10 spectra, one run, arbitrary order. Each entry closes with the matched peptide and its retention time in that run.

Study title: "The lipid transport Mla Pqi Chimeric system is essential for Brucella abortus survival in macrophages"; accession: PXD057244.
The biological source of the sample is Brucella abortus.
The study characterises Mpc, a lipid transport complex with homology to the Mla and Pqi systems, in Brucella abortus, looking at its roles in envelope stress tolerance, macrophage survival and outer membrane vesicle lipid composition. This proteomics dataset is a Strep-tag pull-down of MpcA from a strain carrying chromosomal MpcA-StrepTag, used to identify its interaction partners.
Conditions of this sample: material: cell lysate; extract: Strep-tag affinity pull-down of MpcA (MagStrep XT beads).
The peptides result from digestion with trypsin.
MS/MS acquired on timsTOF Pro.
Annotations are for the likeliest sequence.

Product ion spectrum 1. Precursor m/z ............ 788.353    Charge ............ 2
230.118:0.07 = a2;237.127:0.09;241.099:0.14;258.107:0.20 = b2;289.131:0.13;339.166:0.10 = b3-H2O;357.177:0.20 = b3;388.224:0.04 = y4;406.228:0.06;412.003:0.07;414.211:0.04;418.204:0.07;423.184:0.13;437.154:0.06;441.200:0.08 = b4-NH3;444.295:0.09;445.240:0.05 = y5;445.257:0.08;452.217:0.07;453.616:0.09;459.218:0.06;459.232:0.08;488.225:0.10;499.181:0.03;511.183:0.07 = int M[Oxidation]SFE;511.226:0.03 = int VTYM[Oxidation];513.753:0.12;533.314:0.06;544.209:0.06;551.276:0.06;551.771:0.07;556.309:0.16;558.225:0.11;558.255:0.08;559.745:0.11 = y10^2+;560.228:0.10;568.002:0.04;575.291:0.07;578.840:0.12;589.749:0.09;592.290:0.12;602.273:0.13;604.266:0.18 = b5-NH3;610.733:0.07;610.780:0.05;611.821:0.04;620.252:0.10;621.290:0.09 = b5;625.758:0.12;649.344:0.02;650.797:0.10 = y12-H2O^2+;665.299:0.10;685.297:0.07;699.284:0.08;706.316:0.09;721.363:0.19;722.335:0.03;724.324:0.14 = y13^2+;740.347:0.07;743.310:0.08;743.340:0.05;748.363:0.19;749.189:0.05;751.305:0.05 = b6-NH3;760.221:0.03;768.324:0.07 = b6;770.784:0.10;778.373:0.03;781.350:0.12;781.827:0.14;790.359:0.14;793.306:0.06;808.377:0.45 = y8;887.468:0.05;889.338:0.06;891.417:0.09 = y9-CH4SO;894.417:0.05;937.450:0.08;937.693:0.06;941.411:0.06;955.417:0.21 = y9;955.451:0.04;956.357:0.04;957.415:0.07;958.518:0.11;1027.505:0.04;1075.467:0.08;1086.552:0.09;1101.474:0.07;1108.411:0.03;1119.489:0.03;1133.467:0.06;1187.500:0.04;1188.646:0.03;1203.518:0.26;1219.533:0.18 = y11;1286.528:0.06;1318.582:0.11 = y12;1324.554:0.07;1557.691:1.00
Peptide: QEVTYM[Oxidation]SFEGGSPK
ID confidence: 0.99
RT: 24.6 min

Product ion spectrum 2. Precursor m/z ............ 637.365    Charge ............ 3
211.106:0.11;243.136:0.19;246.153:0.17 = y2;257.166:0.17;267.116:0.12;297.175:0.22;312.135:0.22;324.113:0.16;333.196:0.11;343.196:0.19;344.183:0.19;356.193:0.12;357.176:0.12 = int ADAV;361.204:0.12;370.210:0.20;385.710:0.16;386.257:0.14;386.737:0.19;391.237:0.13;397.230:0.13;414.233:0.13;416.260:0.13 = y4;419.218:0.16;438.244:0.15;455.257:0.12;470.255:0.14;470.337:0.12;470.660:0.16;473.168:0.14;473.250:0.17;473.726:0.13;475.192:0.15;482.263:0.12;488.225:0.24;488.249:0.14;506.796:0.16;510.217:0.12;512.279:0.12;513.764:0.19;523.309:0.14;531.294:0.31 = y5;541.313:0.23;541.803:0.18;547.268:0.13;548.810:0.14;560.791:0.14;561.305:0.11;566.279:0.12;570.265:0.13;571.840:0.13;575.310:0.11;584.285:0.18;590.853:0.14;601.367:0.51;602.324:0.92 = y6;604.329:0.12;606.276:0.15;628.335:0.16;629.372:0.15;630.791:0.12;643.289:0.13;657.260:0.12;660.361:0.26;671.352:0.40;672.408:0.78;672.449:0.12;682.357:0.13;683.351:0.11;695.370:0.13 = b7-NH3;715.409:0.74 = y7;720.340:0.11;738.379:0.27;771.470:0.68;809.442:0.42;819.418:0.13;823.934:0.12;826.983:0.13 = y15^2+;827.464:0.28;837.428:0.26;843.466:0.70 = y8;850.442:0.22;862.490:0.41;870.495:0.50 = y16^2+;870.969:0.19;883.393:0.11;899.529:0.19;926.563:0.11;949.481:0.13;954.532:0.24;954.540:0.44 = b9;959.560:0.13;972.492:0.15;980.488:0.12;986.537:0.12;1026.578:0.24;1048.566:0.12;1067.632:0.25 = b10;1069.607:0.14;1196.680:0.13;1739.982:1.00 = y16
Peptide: AVSANRLELLQIADAVAR
ID confidence: 0.99
Apparently also in the isolation window: QVGAPMPGVISTVAVVAGQK (3+), giving b4 = 356.19, b6 = 584.29, y6 = 601.37, y7 = 672.41, y8 = 771.47, b9 = 837.43, y10 = 959.56
RT: 42.9 min

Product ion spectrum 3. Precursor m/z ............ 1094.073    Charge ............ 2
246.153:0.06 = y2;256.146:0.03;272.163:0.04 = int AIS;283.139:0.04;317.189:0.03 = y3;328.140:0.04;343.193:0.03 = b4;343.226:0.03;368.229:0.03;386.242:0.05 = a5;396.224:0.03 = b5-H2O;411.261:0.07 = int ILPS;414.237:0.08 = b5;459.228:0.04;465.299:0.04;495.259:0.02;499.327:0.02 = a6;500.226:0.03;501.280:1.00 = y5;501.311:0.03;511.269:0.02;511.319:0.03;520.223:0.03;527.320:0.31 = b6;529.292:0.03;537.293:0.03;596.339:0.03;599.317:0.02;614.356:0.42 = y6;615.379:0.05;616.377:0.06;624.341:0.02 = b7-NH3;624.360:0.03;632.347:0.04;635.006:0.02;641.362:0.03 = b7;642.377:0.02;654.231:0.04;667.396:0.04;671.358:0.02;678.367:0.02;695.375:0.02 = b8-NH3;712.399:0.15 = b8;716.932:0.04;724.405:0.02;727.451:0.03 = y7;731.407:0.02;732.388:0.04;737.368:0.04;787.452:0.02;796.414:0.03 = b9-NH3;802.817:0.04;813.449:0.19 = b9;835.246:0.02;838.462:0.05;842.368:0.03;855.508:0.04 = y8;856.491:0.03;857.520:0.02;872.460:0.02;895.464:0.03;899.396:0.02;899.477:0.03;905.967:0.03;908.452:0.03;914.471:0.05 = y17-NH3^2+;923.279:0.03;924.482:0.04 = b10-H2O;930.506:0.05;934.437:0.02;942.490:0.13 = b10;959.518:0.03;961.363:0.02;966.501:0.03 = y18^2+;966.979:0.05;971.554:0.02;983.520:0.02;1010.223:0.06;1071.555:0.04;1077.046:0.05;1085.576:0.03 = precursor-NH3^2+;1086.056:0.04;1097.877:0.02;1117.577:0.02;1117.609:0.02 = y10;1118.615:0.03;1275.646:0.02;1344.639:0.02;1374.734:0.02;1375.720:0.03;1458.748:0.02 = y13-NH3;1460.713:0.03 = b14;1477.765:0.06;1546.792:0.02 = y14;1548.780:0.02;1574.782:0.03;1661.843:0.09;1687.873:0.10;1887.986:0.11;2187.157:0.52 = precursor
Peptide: AAISAINATEQFDQILPSAAR
ID confidence: 0.99
RT: 43.3 min

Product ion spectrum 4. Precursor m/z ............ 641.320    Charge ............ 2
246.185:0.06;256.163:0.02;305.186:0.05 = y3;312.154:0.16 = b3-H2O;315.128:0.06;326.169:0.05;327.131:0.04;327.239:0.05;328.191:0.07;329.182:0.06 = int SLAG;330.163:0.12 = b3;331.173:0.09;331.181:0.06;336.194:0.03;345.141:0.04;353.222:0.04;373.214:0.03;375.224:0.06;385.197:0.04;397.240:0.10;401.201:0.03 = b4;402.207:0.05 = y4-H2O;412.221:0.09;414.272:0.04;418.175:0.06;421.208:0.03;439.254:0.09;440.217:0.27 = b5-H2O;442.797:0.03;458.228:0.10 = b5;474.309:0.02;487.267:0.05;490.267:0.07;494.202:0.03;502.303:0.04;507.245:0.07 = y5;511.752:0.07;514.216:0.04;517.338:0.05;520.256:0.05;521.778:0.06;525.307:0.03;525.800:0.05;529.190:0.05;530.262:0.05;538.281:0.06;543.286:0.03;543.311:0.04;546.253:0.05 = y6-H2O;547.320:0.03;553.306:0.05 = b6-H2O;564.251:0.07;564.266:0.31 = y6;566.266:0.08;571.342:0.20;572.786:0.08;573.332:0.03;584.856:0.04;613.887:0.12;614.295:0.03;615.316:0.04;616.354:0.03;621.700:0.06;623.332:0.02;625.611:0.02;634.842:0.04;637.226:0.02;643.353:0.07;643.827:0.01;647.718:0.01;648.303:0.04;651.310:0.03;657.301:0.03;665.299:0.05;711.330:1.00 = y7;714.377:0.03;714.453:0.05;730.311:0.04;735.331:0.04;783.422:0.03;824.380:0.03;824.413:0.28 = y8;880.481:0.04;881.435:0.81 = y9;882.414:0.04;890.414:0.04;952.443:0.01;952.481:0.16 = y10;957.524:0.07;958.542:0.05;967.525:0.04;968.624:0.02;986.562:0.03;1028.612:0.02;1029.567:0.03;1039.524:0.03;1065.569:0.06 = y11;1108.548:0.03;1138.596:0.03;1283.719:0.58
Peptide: ESLAGIFGSDSAK
ID confidence: 0.99
RT: 37.0 min

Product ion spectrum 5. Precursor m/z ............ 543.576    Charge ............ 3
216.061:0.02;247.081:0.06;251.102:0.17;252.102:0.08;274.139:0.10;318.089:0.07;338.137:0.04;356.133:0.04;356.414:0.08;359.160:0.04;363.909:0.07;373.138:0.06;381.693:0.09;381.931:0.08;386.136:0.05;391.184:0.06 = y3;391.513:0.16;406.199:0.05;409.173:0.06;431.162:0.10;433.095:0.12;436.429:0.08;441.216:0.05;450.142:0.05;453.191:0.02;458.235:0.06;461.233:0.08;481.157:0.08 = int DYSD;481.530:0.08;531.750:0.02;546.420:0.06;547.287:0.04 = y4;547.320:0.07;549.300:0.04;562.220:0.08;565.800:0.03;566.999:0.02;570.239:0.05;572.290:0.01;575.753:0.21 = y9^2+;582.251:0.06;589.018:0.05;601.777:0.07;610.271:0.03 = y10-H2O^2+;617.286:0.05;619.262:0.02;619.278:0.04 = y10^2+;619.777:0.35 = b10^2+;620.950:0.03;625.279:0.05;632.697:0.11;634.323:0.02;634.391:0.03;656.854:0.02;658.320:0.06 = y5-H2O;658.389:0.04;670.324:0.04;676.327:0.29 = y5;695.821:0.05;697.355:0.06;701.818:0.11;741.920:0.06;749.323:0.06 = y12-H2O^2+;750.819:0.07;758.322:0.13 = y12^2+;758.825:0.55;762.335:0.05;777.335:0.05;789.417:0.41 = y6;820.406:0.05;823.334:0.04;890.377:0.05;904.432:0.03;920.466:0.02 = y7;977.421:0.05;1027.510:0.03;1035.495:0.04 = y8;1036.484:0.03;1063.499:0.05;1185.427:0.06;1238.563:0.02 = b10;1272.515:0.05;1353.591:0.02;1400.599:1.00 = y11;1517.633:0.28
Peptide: LDYSDDMLEREDK
ID confidence: 0.99
RT: 26.1 min

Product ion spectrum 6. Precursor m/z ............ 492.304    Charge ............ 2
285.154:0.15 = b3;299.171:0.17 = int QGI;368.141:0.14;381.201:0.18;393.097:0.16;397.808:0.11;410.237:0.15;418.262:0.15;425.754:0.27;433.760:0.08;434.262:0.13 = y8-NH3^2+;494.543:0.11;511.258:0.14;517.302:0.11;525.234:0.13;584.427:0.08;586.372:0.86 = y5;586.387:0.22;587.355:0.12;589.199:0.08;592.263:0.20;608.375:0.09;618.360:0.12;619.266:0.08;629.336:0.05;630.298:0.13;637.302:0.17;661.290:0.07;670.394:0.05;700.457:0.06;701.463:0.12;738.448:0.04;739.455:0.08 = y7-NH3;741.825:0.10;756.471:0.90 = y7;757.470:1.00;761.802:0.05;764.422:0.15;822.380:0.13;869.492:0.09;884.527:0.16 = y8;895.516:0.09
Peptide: VQGIGLLQR
ID confidence: 0.99
RT: 31.1 min

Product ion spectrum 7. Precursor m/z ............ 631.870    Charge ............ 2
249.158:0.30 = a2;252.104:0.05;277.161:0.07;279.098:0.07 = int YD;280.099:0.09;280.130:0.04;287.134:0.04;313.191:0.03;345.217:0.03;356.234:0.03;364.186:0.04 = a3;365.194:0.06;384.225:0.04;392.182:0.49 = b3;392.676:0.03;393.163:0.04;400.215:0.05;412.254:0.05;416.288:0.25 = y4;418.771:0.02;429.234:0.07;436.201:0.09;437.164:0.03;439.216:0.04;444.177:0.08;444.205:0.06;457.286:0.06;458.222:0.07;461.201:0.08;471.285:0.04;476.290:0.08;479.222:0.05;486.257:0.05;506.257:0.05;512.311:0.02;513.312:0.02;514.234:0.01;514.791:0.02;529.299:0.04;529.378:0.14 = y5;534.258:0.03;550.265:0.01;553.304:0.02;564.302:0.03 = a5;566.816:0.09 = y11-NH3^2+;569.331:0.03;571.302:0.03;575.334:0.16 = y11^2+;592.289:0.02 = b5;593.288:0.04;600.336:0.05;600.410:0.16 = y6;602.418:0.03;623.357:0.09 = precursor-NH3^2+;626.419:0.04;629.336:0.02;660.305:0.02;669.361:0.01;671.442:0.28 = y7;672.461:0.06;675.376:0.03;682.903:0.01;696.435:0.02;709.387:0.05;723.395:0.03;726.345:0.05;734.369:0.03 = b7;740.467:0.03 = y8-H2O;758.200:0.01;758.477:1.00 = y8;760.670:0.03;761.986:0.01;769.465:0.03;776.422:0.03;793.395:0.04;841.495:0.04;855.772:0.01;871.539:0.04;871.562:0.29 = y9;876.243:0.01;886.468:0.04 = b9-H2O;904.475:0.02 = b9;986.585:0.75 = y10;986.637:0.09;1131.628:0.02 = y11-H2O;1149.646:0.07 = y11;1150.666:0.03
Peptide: LYDLSAAIGLVK
ID confidence: 0.99
RT: 48.0 min

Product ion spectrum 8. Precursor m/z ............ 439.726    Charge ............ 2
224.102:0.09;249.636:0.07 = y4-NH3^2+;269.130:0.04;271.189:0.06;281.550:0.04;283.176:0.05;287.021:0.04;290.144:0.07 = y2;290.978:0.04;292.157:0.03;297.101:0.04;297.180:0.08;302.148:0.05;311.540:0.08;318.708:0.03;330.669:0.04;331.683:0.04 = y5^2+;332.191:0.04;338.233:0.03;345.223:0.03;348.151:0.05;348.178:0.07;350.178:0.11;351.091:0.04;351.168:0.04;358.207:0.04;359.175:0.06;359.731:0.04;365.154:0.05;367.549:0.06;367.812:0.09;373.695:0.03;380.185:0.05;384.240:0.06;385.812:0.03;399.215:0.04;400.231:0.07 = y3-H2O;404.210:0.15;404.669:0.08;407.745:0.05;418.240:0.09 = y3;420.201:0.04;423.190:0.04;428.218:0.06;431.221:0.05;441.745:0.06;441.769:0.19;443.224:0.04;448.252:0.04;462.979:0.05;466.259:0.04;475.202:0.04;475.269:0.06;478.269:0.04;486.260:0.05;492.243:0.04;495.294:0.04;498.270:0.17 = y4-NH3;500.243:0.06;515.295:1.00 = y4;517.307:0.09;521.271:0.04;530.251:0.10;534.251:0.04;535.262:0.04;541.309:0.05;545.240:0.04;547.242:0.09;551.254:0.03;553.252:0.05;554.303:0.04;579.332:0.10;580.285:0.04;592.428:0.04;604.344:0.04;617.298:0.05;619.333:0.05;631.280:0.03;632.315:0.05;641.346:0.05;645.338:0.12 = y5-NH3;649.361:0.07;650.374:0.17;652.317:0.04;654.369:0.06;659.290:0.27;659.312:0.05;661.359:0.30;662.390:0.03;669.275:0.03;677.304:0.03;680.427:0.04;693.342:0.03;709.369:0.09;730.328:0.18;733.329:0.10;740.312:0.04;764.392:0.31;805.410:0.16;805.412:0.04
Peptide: TDFPKDR
ID confidence: 0.90
RT: 10.4 min

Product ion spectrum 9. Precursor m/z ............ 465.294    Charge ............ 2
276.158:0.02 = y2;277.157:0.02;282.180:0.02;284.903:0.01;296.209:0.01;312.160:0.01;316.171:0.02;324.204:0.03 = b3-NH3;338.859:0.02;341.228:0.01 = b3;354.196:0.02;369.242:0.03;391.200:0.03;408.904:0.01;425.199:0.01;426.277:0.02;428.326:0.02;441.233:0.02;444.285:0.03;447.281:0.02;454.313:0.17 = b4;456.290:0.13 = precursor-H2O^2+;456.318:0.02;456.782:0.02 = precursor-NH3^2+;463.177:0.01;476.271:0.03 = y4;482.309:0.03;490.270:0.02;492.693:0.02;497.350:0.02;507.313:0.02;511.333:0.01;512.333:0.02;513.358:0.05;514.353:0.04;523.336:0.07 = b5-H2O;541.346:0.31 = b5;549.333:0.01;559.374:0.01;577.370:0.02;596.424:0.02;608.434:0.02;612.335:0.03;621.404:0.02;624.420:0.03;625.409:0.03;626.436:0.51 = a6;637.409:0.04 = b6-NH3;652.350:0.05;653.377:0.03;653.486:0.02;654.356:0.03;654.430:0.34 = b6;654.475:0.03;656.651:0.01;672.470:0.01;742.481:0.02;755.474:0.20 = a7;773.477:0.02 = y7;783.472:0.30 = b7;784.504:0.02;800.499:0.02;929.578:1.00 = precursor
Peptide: RALISLEK
ID confidence: 0.99
RT: 22.6 min

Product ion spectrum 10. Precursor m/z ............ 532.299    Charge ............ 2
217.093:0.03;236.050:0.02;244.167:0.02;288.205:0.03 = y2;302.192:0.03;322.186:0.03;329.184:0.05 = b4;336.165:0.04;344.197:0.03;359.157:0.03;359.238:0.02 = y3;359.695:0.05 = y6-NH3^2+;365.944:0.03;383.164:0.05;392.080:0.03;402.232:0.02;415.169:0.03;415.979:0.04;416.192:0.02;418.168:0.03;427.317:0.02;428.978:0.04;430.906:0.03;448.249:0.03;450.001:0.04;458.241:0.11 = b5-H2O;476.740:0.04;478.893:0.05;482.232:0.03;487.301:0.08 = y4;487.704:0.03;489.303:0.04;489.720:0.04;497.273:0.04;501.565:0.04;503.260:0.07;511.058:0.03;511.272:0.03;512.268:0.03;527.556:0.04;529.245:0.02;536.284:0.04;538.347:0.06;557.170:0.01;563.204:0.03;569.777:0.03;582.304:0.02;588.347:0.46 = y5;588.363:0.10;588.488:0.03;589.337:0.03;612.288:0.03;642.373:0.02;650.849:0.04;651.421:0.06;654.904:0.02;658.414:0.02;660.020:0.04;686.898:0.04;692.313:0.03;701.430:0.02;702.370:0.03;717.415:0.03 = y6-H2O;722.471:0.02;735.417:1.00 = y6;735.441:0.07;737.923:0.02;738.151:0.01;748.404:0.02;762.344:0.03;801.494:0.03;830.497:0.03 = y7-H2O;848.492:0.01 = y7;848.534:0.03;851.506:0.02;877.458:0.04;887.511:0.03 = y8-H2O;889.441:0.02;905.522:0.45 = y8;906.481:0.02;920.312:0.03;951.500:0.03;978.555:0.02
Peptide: SAGLFTQALR
ID confidence: 0.99
RT: 34.4 min